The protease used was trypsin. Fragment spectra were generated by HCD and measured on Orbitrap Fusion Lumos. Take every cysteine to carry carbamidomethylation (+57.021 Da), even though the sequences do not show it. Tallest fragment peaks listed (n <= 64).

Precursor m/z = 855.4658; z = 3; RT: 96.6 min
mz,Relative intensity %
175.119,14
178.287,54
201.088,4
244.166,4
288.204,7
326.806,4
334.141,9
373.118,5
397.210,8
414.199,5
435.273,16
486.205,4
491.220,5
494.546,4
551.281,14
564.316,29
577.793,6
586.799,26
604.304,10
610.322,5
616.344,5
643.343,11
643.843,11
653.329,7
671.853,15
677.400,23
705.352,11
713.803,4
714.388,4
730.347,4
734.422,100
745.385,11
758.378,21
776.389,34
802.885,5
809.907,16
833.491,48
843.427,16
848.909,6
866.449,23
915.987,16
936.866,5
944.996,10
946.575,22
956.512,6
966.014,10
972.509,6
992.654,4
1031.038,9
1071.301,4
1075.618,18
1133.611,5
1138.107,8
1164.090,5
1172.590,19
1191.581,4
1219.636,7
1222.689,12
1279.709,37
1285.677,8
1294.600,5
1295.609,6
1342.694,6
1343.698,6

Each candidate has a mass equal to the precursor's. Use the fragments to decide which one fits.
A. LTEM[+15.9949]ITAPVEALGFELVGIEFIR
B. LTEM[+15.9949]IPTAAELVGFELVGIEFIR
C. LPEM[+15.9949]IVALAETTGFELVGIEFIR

A; LTEM[+15.9949]ITAPVEALGFELVGIEFIR. The counts of b and y ions that match are 19 for A, 15 for B and 13 for C.

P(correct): 99%
Fragment ions: 175.119 [y1], 201.088 [int(EA)], 288.204 [y2], 334.141 [int(GFE)], 397.210 [int(APVE)], 435.273 [y3], 491.220 [b4], 564.316 [y4], 604.304 [b5], 677.400 [y5], 705.352 [b6], 734.422 [y6], 758.378 [b7-18], 776.389 [b7], 833.491 [y7], 946.575 [y8], 972.509 [b9], 1075.618 [y9], 1172.590 [b11], 1222.689 [y10], 1279.709 [y11], 1285.677 [b12], 1342.694 [b13], 1343.698 [b13+i]